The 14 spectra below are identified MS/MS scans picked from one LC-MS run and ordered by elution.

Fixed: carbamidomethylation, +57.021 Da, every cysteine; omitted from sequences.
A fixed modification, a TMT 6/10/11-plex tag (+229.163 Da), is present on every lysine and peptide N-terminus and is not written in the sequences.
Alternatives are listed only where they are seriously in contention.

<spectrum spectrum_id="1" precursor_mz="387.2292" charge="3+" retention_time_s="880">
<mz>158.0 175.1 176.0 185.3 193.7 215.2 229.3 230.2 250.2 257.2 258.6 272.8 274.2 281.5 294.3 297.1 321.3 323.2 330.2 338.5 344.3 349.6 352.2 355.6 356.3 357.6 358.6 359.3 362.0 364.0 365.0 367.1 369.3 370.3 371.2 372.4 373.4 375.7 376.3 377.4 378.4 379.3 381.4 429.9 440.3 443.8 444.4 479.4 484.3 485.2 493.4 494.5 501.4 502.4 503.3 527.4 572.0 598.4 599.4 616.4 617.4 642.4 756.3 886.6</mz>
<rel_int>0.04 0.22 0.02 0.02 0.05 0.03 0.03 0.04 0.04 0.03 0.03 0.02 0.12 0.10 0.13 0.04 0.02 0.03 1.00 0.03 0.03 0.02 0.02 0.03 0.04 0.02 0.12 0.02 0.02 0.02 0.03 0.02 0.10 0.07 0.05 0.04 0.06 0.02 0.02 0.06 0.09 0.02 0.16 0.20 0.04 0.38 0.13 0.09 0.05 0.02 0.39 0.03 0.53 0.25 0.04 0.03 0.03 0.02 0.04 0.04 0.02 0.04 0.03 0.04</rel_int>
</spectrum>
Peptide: RASDNLVR, probability 0.99
PTMs: only the fixed ones; Molecular formula: C45[13C]4H87N16[15N]O15; Calculated monoisotopic mass: 1158.6672 Da; Share of listed intensity explained: 58%; Backbone bonds with an ion: 4 of 7; Source protein: Talin 2 (Tln2, A0A1L1SQ51); Stretches of unproven order: R1-S3, N5-L6
Peak assignments:
y1-NH3: 158.0
y1: 175.1
y2: 274.2
b4 2+: 330.2
y3-H2O: 369.3
b5-H2O 2+: 378.4
parent-H2O 3+: 381.4
b2-NH3: 440.3
b6 2+: 443.8
b7 2+: 493.4
y4: 501.4
b3-NH3: 527.4
y5: 616.4
y5 isotope: 617.4
b6: 886.6

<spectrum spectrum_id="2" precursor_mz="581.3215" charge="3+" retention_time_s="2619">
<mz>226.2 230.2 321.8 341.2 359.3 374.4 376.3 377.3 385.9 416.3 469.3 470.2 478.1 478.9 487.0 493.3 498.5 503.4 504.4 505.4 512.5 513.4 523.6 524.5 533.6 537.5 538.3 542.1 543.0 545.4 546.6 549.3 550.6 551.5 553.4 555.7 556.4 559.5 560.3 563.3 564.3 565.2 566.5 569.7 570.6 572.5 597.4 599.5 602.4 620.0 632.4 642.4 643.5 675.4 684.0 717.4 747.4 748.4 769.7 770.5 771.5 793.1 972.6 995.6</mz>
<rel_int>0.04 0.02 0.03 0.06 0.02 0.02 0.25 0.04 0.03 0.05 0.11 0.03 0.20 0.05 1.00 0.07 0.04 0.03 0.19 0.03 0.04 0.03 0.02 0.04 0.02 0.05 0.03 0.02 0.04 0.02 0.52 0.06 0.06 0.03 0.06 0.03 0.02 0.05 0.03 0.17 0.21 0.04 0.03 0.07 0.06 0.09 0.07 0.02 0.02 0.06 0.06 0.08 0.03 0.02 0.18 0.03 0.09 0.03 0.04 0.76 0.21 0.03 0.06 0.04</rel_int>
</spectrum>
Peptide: VSPEQPQDQQK, probability 0.99
PTMs: only the fixed ones; Molecular formula: C69[13C]8H126N18[15N]2O25; Calculated monoisotopic mass: 1740.9412 Da; Share of listed intensity explained: 64%; Backbone bonds with an ion: 7 of 10; Source protein: Protein piccolo (Pclo, Q9QYX7); Stretches of unproven order: V1-S2, P3-E4, P6-Q7
Peak assignments:
y1-NH3: 359.3
y1: 376.3
y1 isotope: 377.3
b2: 416.3
y6-H2O 2+ or y6-NH3 2+: 478.1
y6 2+: 487.0
y2: 504.4
y2 isotope: 505.4
b8-H2O 2+: 546.6
y3: 632.4
b4: 642.4
b4 isotope: 643.5
b10 2+: 684.0
y4: 747.4
y4 isotope: 748.4
b5: 770.5
b5 isotope: 771.5
y6: 972.6
b7: 995.6

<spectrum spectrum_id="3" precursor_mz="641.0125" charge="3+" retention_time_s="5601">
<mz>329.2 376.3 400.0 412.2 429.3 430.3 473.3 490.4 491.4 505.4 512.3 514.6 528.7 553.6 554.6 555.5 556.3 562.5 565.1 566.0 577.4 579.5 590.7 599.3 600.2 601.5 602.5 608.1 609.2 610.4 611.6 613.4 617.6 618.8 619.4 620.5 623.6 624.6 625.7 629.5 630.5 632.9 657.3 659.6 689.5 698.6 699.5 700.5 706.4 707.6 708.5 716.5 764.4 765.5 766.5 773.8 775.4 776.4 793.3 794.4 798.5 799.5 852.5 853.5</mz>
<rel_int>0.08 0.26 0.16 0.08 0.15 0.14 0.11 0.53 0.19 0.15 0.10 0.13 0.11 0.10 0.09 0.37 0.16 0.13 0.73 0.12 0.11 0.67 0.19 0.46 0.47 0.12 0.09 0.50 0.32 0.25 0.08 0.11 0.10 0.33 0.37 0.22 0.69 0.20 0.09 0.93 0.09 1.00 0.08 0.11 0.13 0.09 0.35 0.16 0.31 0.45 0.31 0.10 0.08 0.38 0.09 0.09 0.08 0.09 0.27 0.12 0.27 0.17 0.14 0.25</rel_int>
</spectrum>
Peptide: AVEAVVNDTSSENK, probability 0.99
PTMs: only the fixed ones; Molecular formula: C75[13C]8H139N19[15N]2O30; Calculated monoisotopic mass: 1920.0206 Da; Share of listed intensity explained: 33%; Backbone bonds with an ion: 8 of 13; Source protein: HEAT repeat-containing protein 5B (Heatr5b, Q8C547); Stretches of unproven order: A1-V5, N7-D8
Peak assignments:
y1: 376.3
y2-NH3: 473.3
y2: 490.4
y2 isotope: 491.4
y7 2+ or b8-H2O 2+: 505.4
b8 2+: 514.6
y8 2+: 562.5
b9 2+: 565.1
b10-H2O 2+: 599.3
y3: 619.4
b5: 699.5
b5 isotope: 700.5
y4: 706.4
b12-H2O 2+: 707.6
b12 2+: 716.5
y5-H2O: 775.4
y5-NH3: 776.4
b6: 798.5
b6 isotope: 799.5

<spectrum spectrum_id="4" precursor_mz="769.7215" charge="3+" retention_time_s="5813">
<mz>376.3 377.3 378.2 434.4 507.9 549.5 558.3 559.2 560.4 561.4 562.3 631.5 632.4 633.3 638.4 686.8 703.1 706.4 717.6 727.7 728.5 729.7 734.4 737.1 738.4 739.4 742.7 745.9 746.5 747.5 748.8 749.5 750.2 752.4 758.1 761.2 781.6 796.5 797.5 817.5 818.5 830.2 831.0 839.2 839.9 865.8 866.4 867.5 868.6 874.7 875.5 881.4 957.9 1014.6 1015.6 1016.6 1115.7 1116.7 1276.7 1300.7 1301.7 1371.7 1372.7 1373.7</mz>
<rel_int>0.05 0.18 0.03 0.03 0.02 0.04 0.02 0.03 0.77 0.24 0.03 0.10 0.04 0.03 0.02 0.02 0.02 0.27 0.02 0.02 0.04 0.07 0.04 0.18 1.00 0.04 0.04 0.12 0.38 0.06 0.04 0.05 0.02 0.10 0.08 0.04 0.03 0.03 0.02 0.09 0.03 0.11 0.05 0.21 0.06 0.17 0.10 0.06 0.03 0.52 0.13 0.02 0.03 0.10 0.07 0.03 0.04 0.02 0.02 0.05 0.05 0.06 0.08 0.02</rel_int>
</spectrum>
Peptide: M[Oxidation]PPPQAFTCNTADAPSK, probability 0.99
PTMs: oxidation on M1; Molecular formula: C94[13C]8H161N23[15N]2O31S2; Calculated monoisotopic mass: 2306.1441 Da; Share of listed intensity explained: 57%; Backbone bonds with an ion: 9 of 16; Source protein: Mitochondrial Rho GTPase 1 (Rhot1, Q8BG51); Stretches of unproven order: P2-Q5, A6-F7, C9-T11, P15-S16
Peak assignments:
y1: 376.3
b1: 377.3
b1 isotope: 378.2
b8 2+: 558.3
y3: 560.4
y3 isotope: 561.4
y4: 631.5
y4 isotope: 632.4
y5-H2O: 728.5
b11-H2O 2+: 737.1
b11 2+: 745.9
y5: 746.5
y5 isotope: 747.5
b12 2+: 781.6
b5: 796.5
y6: 817.5
y6 isotope: 818.5
b13-H2O 2+: 830.2
b13 2+: 839.2
b14-H2O 2+: 865.8
b14 2+: 874.7
b7: 1014.6
b8: 1115.7
b8 isotope: 1116.7
b10-H2O: 1371.7
b10-NH3: 1372.7
b10-NH3 isotope: 1373.7

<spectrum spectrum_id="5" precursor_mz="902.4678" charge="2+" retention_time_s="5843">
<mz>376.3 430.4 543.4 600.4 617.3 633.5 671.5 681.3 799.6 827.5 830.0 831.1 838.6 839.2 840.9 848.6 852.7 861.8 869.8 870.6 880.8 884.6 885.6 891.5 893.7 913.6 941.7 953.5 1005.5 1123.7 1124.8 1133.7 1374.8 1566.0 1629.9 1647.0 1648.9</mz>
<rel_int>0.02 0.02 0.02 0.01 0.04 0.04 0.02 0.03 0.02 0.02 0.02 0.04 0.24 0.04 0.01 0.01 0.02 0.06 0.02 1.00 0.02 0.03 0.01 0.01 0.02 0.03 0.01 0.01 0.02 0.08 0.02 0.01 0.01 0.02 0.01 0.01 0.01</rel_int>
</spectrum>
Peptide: TVLQQNPIPM[Oxidation]M[Oxidation]DR, probability 0.90
PTMs: oxidation on M10 and oxidation on M11; Molecular formula: C73[13C]4H131N20[15N]O24S2; Calculated monoisotopic mass: 1802.9222 Da; Share of listed intensity explained: 11%; Backbone bonds with an ion: 6 of 12; Source protein: Rod cGMP-specific 3',5'-cyclic phosphodiesterase subunit alpha (Pde6a, P27664); Stretches of unproven order: T1-V2, Q5-N6, P7-I8, P9-D12
Peak assignments:
b2: 430.4
b3: 543.4
b4: 671.5
y5: 681.3
b6: 913.6
b8: 1123.7
b8 isotope: 1124.8
b12: 1629.9

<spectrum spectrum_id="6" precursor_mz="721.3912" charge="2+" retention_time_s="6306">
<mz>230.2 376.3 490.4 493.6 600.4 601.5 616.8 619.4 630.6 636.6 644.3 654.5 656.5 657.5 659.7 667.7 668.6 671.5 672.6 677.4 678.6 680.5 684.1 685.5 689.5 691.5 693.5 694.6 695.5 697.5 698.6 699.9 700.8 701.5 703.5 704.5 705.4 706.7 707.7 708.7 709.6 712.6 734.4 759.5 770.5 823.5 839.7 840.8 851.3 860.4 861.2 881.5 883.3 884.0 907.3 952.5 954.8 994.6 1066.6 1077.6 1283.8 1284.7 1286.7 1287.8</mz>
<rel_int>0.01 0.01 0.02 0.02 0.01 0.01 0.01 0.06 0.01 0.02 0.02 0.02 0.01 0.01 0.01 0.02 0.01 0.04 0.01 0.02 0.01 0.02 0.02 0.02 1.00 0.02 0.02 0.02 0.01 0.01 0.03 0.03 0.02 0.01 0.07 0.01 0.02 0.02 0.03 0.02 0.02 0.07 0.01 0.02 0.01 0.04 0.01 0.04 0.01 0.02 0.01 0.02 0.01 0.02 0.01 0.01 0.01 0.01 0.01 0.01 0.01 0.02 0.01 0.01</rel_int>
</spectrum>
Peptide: AM[Oxidation]LFDENK, probability 0.90
PTMs: oxidation on M2; Molecular formula: C58[13C]8H106N12[15N]2O19S; Calculated monoisotopic mass: 1440.7688 Da; Share of listed intensity explained: 9%; Backbone bonds with an ion: 1 of 7; Source protein: Serine/threonine-protein kinase MRCK beta (Cdc42bpb, Q7TT50); Stretches of unproven order: A1-D5, E6-K8
Peak assignments:
y3: 619.4
a4: 680.5
parent-H2O 2+: 712.6
b5: 823.5

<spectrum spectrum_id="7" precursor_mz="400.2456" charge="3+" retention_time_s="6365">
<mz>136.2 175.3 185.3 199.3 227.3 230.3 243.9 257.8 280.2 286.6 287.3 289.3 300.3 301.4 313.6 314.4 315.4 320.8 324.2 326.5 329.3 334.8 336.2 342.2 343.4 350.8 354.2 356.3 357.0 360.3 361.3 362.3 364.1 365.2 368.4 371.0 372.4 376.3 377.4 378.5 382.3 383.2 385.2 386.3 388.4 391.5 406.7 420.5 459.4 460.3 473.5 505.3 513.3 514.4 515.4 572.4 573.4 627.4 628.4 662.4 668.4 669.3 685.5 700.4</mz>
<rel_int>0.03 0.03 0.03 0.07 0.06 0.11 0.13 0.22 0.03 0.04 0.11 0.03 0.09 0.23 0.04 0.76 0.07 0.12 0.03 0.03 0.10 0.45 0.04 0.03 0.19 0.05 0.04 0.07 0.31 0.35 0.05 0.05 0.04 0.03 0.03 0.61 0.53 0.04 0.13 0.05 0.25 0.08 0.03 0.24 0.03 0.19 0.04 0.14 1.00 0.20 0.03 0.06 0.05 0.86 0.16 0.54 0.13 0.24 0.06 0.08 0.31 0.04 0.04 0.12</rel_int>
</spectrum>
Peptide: FHLLVANR, probability 0.99
PTMs: only the fixed ones; Molecular formula: C53[13C]4H92N15[15N]O12; Calculated monoisotopic mass: 1197.7185 Da; Share of listed intensity explained: 56%; Backbone bonds with an ion: 7 of 7; Source protein: TOM1-like protein 2 (Tom1l2, Q5SRX1); Stretches of unproven order: none
Peak assignments:
y1: 175.3
y4 2+: 230.3
b2 2+: 257.8
y2: 289.3
b3 2+: 314.4
y6 2+: 343.4
y3: 360.3
y3 isotope: 361.3
b4 2+: 371.0
b1: 377.4
b5 2+: 420.5
y4: 459.4
y4 isotope: 460.3
b2: 514.4
b2 isotope: 515.4
y5: 572.4
y5 isotope: 573.4
b3: 627.4
b3 isotope: 628.4
y6: 685.5

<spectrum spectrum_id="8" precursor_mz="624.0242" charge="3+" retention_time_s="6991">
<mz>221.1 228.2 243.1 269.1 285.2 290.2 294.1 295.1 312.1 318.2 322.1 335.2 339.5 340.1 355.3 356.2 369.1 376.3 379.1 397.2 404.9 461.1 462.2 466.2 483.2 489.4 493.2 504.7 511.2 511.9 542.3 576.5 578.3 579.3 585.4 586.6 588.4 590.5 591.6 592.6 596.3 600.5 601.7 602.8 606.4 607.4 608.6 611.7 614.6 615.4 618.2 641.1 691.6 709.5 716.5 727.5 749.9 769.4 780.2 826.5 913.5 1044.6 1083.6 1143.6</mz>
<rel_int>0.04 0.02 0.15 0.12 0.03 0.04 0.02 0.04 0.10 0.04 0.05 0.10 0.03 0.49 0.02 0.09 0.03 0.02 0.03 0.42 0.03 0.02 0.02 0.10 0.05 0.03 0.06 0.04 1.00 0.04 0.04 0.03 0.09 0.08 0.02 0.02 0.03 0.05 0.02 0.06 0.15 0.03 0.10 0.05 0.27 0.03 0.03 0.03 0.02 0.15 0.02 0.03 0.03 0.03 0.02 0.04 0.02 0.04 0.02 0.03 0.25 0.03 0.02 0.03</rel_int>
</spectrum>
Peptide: VQQMAEQVHTLK, probability 0.90
PTMs: only the fixed ones; Molecular formula: C76[13C]8H142N20[15N]2O23S; Calculated monoisotopic mass: 1869.0548 Da; Share of listed intensity explained: 13%; Backbone bonds with an ion: 8 of 11; Source protein: Golgin subfamily A member 2 (Golga2, Q921M4); Stretches of unproven order: V1-Q3, E6-Q7
Peak assignments:
y7-H2O 3+ or y7-NH3 3+: 356.2
y1: 376.3
y2: 489.4
y7 2+: 542.3
y8 2+: 578.3
b3: 585.4
y3: 590.5
y3 isotope: 591.6
b9 2+: 641.1
b10 2+: 691.6
y4-H2O: 709.5
b4: 716.5
y4: 727.5
b5-H2O: 769.4
y5: 826.5
b7: 1044.6
y7: 1083.6
b8: 1143.6

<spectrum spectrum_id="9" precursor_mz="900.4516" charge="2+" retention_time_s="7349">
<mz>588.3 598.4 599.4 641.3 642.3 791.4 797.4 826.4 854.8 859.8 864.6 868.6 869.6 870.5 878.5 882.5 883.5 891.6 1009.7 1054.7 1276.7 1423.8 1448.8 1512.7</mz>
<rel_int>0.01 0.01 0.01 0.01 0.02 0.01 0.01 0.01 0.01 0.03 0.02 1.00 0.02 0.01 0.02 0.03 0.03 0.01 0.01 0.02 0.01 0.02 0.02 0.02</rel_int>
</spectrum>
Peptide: M[Oxidation]FSNQGVCTLEIR, probability 0.90
PTMs: oxidation on M1; Molecular formula: C73[13C]4H127N20[15N]O24S2; Calculated monoisotopic mass: 1798.8909 Da; Share of listed intensity explained: 4%; Backbone bonds with an ion: 1 of 12; Source protein: Myosin-binding protein C, slow-type (Mybpc1, A0A571BEN1); Stretches of unproven order: M1-E11, I12-R13
Peak assignments:
a6: 882.5
b11: 1512.7

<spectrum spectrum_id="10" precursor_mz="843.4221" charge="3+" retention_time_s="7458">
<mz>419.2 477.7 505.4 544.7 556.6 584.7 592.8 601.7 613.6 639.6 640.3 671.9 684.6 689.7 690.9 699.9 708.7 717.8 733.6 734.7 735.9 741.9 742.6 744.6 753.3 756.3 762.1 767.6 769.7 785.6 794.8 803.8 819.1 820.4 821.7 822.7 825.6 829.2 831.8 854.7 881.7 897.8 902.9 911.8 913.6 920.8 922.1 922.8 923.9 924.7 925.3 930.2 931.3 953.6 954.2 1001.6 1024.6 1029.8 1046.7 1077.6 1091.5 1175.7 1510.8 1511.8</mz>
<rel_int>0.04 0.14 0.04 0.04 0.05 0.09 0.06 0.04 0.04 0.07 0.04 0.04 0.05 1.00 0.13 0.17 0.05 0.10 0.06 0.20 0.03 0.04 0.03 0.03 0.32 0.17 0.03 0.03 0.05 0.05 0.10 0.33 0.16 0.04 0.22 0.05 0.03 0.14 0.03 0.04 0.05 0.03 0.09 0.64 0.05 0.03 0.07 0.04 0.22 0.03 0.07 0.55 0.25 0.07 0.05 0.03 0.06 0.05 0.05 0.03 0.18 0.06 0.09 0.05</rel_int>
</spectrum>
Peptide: QFTQSPGAEEEATSFPDTK, probability 0.99
PTMs: only the fixed ones; Molecular formula: C105[13C]8H172N24[15N]2O39; Calculated monoisotopic mass: 2527.2484 Da; Share of listed intensity explained: 52%; Backbone bonds with an ion: 11 of 18; Source protein: Synemin (Synm, Q70IV5); Stretches of unproven order: Q1-F2, T3-Q4, P6-A8, S14-F15, T18-K19
Peak assignments:
y2: 477.7
b2: 505.4
y3: 592.8
y4: 689.7
y4 isotope: 690.9
b11 2+: 717.8
b4: 734.7
b12 2+: 753.3
b13-H2O 2+: 794.8
b13 2+: 803.8
b5: 821.7
b5 isotope: 822.7
y14 2+: 854.7
b15-H2O 2+: 911.8
b15 2+: 920.8
y6: 923.9
b8-NH3: 1029.8
b8: 1046.7
b9: 1175.7

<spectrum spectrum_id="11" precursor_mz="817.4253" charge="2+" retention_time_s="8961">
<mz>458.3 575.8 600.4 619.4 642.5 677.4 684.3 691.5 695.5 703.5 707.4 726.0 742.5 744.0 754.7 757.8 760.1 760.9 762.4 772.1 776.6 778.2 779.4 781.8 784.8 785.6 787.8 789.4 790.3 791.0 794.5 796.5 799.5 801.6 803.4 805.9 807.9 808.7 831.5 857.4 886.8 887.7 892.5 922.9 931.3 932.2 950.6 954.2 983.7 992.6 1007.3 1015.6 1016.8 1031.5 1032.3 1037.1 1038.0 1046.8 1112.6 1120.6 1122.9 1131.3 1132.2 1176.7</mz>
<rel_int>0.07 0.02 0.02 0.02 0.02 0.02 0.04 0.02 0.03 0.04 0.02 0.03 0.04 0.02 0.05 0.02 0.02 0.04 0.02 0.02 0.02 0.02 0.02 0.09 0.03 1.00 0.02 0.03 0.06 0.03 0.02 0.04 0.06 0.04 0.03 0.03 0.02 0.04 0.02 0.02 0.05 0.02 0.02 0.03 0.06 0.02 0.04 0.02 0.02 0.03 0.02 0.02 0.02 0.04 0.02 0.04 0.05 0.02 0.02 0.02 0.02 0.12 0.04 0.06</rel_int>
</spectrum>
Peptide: LM[Oxidation]EALFPEGPER, probability 0.90
PTMs: oxidation on M2; Molecular formula: C70[13C]4H117N16[15N]O22S; Calculated monoisotopic mass: 1632.8384 Da; Share of listed intensity explained: 42%; Backbone bonds with an ion: 4 of 11; Source protein: Rho guanine nucleotide exchange factor 2 (Arhgef2, Q60875); Stretches of unproven order: L1-E3, A4-L5, P7-E8, G9-R12
Peak assignments:
y4: 458.3
y6: 684.3
b5-H2O: 785.6
b5: 803.4
y7: 831.5
b6: 950.6
y9: 1015.6
b8: 1176.7

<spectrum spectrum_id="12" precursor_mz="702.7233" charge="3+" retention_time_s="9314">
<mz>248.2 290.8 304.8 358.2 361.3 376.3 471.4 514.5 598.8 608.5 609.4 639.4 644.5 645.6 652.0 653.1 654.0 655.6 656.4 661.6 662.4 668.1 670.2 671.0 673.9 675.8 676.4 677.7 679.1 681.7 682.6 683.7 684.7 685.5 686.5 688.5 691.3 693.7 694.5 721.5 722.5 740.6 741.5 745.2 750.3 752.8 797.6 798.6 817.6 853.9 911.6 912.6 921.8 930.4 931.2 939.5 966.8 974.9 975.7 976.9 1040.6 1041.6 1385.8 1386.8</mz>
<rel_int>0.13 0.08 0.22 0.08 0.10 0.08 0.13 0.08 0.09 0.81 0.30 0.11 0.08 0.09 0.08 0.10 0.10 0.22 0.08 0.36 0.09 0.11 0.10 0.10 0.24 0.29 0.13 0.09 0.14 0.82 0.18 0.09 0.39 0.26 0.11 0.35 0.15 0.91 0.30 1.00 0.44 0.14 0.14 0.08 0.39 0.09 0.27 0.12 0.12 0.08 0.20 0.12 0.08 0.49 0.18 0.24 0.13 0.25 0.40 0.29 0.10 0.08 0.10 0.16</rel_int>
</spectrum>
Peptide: QLHIPTM[Oxidation]ENGPELILR, probability 0.99
PTMs: oxidation on M7; Molecular formula: C90[13C]4H157N24[15N]O27S; Calculated monoisotopic mass: 2105.1506 Da; Share of listed intensity explained: 43%; Backbone bonds with an ion: 11 of 15; Source protein: Branched-chain-amino-acid aminotransferase, mitochondrial (Bcat2, O35855); Stretches of unproven order: P5-M7, P11-E12
Peak assignments:
b3 2+: 304.8
b1: 358.2
b4 2+: 361.3
b2: 471.4
y4: 514.5
b3: 608.5
b3 isotope: 609.4
b9 2+: 655.6
y12 2+: 693.7
b4: 721.5
b4 isotope: 722.5
y6: 740.6
y13 2+: 750.3
y7: 797.6
y7 isotope: 798.6
b13 2+: 853.9
y8: 911.6
y8 isotope: 912.6
b15 2+: 966.8
y9: 1040.6
y9 isotope: 1041.6
y12: 1385.8

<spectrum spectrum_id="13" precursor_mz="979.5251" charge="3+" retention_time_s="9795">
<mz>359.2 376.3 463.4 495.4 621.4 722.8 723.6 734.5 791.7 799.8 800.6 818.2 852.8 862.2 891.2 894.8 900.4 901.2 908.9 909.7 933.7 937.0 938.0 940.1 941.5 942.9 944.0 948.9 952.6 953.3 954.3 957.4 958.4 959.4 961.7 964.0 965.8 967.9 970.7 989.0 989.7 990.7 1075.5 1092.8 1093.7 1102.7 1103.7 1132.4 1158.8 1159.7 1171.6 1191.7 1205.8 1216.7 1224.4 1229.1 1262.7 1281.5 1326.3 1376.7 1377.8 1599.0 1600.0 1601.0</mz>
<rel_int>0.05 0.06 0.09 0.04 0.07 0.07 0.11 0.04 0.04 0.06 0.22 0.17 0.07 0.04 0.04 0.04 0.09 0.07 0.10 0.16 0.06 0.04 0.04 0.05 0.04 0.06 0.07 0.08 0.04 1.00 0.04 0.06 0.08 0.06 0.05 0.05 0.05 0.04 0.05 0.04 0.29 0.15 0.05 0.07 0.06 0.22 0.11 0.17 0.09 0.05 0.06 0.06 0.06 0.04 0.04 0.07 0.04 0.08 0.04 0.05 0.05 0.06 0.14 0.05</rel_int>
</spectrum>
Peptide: AVQLM[Oxidation]QQM[Oxidation]ANSNGSILPSALSASK, probability 0.90
PTMs: oxidation on M5 and oxidation on M8; Molecular formula: C118[13C]8H216N32[15N]2O41S2; Calculated monoisotopic mass: 2935.5513 Da; Share of listed intensity explained: 28%; Backbone bonds with an ion: 10 of 23; Source protein: BAR/IMD domain-containing adapter protein 2 (Baiap2, Q8BKX1); Stretches of unproven order: A1-M8, S11-G13, S14-I15, P17-A19, S21-A22
Peak assignments:
y1: 376.3
y2: 463.4
y8 2+: 495.4
y4: 621.4
y5: 734.5
b13 2+: 818.2
b15-H2O 2+: 908.9
y8: 989.7
y8 isotope: 990.7
y9: 1102.7
y9 isotope: 1103.7
b20 2+: 1158.8
b8: 1191.7
b9: 1262.7
b10: 1376.7
b10 isotope: 1377.8

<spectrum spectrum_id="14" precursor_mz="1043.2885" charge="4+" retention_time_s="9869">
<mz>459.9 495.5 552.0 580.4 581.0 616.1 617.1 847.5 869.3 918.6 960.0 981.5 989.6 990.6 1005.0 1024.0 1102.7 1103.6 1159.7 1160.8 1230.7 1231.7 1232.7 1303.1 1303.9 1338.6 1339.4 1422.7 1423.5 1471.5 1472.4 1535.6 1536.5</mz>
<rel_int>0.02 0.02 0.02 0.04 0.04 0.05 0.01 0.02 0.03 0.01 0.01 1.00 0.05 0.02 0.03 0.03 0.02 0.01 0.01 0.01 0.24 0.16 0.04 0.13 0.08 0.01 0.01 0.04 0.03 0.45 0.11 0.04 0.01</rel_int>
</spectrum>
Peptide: EEETEAAIGAPPAAPEGPETKPVLM[Oxidation]PLTEGPGAEGPR, probability 0.90
PTMs: oxidation on M25; Molecular formula: C176[13C]8H295N43[15N]2O62S; Calculated monoisotopic mass: 4169.1244 Da; Share of listed intensity explained: 29%; Backbone bonds with an ion: 7 of 36; Source protein: Transcription intermediary factor 1-beta (Trim28, Q62318); Stretches of unproven order: E1-E5, P11-A14, P15-R37
Peak assignments:
b6 2+: 459.9
b7 2+: 495.5
b8 2+: 552.0
b9 2+: 580.4
b10 2+: 616.1
b5: 847.5
b6: 918.6
b7: 989.6
b7 isotope: 990.6
b8: 1102.7
b8 isotope: 1103.6
b9: 1159.7
b9 isotope: 1160.8
b10: 1230.7
b10 isotope: 1231.7
y23 2+: 1303.1

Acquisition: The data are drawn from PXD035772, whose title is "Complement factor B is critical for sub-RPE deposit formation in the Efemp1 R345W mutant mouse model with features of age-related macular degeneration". The sample is from Mus musculus. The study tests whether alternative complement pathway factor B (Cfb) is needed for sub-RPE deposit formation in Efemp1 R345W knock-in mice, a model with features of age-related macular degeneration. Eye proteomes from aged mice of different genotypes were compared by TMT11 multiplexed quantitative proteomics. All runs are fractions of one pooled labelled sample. Whole eyes minus lens; reduction, alkylation, ethanol-chloroform precipitation, trypsin digestion, TMT11 labelling, pooled, high-pH reversed-phase fractionation into 12 fractions, SPS-MS3 on Orbitrap Fusion Lumos. Digestion: trypsin. Acquisition: CID on Orbitrap Fusion Lumos. Expect fragment mass errors of up to 0.5 m/z.